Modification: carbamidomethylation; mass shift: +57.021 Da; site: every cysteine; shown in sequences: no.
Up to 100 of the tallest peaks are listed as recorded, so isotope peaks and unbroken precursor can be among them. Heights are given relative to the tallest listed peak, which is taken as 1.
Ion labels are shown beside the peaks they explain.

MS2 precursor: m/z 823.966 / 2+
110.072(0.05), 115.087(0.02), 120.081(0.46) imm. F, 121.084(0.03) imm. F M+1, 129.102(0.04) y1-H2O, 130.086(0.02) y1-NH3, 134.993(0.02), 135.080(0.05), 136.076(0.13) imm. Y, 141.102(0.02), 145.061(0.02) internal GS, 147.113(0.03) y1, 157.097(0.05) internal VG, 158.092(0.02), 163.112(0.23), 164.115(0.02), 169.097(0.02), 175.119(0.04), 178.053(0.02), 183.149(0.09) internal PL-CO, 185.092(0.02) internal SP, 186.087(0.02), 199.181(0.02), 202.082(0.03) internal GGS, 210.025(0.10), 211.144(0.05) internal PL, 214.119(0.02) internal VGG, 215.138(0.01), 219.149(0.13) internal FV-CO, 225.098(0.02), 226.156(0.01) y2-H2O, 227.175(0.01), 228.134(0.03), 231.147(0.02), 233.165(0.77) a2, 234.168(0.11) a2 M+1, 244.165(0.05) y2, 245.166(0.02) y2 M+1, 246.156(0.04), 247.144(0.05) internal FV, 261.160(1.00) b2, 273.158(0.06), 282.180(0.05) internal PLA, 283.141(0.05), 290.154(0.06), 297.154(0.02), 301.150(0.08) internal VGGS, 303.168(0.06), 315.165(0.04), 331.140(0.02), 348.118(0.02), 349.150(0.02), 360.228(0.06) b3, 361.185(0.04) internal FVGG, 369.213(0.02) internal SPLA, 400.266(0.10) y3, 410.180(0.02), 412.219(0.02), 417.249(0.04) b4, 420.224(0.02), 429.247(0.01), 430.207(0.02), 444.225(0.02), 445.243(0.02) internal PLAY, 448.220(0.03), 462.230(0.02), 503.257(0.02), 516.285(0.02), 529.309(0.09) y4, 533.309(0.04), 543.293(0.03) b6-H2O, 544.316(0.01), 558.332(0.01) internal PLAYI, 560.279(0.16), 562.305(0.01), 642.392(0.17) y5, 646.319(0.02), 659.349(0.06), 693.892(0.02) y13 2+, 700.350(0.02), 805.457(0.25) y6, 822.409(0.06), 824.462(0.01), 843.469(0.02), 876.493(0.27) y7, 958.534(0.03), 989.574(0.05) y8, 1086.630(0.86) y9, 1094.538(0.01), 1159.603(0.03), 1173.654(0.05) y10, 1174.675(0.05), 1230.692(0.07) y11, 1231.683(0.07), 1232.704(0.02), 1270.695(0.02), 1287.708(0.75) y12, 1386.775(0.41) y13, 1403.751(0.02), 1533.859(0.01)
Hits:
  IFVGGSPLAYIERPK: firm, 99%
Chemical formula: C78H123N19O20; Bond coverage: 13 of 14; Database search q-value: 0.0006; From protein: Phycobiliprotein ApcE (apcE, P28035); Organism: Synechococcus sp.; Measured neutral mass: 1645.917 Da

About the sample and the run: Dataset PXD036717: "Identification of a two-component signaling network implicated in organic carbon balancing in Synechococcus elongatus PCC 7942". Sample source (organism): Synechococcus elongatus PCC 7942 = FACHB-805. APEX2 proximity labeling with biotin phenol and H2O2, streptavidin enrichment, SDS-PAGE, in-gel trypsin digestion; nanoLC C18 with Easy-nLC 1000, Q Exactive, top-15 DDA with HCD. Experimental condition: strain: PCC 7942; material: cells; genotype: sucrose export strain (CscB-SPS); extract: streptavidin-enriched biotinylated proteins; comparison: RpaA-APEX2 bait versus parent strain without fusion. Proteolysis was carried out with trypsin. MS/MS acquired on Q Exactive. Charge deconvolution was applied to those fragments whose charge was readable.